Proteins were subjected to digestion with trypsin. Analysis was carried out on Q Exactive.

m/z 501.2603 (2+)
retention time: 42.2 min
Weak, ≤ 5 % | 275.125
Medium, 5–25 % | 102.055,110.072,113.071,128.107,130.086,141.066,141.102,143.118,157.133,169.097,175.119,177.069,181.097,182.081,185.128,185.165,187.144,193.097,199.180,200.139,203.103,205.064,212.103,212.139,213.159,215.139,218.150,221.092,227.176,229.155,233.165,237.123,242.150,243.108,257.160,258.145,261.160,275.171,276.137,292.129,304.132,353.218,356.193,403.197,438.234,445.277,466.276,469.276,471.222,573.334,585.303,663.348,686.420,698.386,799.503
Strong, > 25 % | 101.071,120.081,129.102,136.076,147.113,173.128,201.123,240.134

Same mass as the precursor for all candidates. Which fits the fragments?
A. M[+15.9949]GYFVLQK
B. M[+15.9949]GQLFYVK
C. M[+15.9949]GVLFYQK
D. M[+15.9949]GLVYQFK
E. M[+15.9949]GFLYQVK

The answer is C.

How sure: 0.99
Annotation:
101.071	immonium Q
120.081	immonium F
129.102	y1-H2O
130.086	y1-NH3
136.076	immonium Y
141.066	b2-CH4SO
147.113	y1
177.069	a2
205.064	b2
240.134	b3-CH4SO
257.160	y2-H2O
258.145	y2-NH3
275.171	y2
276.137	a3
304.132	b3
353.218	b4-CH4SO
438.234	y3
585.303	y4
663.348	b6-CH4SO
698.386	y5